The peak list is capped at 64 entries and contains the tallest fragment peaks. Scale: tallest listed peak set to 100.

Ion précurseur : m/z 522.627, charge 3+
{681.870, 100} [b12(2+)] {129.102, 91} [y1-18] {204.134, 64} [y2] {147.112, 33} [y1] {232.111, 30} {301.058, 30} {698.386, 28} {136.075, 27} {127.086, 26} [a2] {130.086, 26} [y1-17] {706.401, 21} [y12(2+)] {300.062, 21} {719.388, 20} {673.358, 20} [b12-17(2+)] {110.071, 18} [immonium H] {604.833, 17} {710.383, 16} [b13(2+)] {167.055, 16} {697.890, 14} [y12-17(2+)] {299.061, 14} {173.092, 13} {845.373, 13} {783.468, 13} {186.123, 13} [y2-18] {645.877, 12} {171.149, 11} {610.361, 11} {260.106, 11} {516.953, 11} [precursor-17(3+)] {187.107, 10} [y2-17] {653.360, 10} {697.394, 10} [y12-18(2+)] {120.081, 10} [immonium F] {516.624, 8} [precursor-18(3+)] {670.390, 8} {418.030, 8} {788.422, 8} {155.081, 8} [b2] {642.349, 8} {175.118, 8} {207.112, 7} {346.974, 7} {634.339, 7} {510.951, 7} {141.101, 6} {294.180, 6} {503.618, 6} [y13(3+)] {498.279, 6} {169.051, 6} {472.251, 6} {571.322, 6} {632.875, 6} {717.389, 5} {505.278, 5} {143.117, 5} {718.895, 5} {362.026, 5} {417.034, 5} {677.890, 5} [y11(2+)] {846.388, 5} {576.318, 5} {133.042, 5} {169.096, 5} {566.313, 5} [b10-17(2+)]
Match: GPGHLVRRQFVDGK
Match probability: 90%
PTMs: none
Theoretical neutral mass: 1564.8586 Da
Intensity explained: 53%
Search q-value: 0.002
Measured neutral mass: 1564.859 Da
Order not fixed by the main ion series: H4-D12

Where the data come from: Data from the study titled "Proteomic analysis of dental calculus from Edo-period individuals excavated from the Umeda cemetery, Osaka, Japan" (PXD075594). Conditions of this sample: organism: Homo sapiens; material: dental calculus (archaeological). The proteins had been digested by trypsin. Mass spectrometer Q Exactive Plus, fragmentation HCD.